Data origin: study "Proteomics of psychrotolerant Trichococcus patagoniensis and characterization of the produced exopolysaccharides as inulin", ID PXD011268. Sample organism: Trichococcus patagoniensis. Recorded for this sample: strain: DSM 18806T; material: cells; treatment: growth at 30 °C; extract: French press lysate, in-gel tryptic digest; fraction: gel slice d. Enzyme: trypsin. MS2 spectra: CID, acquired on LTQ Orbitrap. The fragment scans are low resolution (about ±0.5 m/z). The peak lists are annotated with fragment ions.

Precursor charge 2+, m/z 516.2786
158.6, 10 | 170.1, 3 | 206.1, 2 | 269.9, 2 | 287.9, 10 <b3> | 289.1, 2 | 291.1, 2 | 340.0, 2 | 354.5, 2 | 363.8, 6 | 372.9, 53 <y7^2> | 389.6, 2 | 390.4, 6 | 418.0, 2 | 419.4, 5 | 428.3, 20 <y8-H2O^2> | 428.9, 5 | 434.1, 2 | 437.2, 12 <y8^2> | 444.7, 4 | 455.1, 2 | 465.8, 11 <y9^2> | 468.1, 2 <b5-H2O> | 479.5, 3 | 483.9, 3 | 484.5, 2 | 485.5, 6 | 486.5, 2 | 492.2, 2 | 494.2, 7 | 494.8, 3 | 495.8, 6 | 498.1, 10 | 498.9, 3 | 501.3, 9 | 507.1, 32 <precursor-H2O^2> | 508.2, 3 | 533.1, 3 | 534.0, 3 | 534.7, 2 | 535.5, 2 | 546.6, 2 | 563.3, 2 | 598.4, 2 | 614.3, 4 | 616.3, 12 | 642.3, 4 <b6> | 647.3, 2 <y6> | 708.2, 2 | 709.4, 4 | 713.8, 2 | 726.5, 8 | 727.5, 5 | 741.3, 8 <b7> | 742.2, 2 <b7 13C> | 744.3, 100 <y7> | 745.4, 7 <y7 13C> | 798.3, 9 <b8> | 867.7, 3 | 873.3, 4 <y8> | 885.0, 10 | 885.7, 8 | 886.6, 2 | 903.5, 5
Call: TGEPTRVGSK 0.99
Mods: none; Chemical formula: C42H74N14O16; Precursor mass error: +1.9 ppm; Matched intensity: 58%; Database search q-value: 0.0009